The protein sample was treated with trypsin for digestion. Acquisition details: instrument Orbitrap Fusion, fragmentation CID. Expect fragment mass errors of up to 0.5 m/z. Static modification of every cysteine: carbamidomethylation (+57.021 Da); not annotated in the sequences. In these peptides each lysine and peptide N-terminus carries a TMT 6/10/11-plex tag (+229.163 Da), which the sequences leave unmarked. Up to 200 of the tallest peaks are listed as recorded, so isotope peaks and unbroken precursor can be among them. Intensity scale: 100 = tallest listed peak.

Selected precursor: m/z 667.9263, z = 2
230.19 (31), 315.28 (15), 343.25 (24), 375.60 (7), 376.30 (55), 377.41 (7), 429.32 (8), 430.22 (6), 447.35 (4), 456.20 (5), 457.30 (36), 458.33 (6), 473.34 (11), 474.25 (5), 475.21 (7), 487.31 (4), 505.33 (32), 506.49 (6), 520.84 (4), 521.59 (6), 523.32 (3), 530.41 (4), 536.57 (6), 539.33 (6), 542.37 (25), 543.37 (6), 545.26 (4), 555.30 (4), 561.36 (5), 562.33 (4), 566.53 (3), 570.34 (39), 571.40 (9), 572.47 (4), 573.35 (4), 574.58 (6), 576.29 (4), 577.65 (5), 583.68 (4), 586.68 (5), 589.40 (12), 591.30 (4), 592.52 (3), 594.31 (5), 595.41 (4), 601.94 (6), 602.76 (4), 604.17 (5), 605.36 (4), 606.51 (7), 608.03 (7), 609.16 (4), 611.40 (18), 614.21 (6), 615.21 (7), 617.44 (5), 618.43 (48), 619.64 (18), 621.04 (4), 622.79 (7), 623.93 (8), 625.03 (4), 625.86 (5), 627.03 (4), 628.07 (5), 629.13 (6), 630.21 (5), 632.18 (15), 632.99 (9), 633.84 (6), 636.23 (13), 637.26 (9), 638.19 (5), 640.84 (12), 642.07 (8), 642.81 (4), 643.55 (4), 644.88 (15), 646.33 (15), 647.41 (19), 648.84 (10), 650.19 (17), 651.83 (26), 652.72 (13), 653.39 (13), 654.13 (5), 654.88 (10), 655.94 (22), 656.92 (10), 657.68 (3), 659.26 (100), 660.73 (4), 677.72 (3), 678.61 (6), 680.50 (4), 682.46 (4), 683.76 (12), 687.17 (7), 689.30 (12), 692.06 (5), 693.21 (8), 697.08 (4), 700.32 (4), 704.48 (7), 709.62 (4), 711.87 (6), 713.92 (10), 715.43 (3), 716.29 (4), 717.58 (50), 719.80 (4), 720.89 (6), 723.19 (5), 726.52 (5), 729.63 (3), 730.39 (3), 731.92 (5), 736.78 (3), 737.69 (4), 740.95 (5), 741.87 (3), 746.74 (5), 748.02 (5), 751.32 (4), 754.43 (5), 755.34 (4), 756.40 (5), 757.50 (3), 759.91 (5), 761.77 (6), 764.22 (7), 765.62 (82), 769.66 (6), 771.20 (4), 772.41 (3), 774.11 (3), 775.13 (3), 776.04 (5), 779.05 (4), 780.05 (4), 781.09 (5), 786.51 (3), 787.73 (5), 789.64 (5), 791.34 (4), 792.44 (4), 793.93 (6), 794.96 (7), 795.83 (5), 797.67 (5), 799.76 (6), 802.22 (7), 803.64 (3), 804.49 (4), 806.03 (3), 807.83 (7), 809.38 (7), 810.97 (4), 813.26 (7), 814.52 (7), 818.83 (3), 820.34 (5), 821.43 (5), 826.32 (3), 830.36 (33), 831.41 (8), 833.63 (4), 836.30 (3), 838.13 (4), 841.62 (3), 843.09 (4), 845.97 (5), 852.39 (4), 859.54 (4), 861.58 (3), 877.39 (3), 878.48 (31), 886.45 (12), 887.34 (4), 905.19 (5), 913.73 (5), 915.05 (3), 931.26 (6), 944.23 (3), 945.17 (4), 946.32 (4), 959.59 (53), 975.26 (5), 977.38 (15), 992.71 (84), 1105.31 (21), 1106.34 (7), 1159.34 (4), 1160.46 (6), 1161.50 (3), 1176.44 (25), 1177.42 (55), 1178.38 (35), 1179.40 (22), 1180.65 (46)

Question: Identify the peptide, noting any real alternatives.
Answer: LNLFLEK
Confidence: almost certain

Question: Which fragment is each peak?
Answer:
315.28	a(1)
343.25	b(1)
376.30	y(1)
377.41	y(1) isotope
429.32	a(2)
457.30	b(2)
458.33	b(2) isotope
505.33	y(2)
506.49	y(2) isotope
542.37	a(3)
570.34	b(3)
571.40	b(3) isotope
618.43	y(3)
659.26	p-H2O 2+
717.58	b(4)
765.62	y(4)
878.48	y(5)
959.59	b(6)
992.71	y(6)

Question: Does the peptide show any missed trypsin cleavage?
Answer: The peptide contains none.